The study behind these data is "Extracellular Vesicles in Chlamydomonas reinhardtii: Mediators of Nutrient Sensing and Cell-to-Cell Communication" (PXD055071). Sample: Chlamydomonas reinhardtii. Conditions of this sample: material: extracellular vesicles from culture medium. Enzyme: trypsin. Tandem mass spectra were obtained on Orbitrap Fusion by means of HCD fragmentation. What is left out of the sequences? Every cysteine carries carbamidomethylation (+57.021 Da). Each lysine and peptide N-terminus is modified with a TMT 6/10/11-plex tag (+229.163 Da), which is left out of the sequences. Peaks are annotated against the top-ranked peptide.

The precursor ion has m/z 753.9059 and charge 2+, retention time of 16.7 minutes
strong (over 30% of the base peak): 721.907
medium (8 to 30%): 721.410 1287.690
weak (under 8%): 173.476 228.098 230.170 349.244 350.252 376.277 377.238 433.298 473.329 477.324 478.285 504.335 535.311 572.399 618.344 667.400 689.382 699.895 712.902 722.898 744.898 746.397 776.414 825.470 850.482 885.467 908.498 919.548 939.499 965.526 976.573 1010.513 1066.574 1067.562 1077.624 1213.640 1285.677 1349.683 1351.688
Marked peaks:
- precursor-CH4SO^2, 721.907
- intact tag, 230.170
- b1, 377.238
- y9-CH4SO, 1066.574
- y8-CH4SO, 965.526
- y6, 825.470
- y2, 433.298
- y1, 376.277
- y3, 504.335
- a1, 349.244
- y4, 667.400
- b2, 478.285
- b8-CH4SO, 1010.513
- b6-CH4SO, 776.414
- b3, 535.311
- precursor-H2O^2, 744.898
- b4-CH4SO, 618.344
- b5-CH4SO, 689.382
Likeliest peptide: FTGM(+15.99)ASYAGK 0.90
Monoisotopic mass: 1505.7954 Da | Error: +1.2 ppm | Bond coverage: 8 of 9 | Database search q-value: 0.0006 | Precursor neutral mass: 1505.797 Da | Termini: one end was not made by the enzyme